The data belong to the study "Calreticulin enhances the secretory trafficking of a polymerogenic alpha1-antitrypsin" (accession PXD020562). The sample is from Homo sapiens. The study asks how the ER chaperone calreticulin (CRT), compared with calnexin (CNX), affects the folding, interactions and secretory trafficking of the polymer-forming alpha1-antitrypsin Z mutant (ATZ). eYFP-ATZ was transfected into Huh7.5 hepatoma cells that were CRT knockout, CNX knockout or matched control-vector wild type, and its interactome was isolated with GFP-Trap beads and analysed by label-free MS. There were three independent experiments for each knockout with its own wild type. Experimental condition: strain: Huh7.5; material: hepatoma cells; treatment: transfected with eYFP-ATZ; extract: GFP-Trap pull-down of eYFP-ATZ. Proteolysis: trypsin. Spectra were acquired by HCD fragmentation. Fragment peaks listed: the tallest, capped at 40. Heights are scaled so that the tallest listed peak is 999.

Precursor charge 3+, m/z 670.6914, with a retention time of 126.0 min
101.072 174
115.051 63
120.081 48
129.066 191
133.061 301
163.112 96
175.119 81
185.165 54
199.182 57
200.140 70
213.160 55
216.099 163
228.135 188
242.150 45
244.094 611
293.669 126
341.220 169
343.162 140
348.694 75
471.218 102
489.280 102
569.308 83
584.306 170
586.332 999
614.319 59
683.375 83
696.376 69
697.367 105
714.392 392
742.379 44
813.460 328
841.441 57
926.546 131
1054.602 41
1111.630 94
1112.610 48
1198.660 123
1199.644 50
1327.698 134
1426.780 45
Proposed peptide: NGGALEELIRELTASHATK, 0.30
Fragment matches: 614.319 (y_6); 697.367 (y_7-H2O)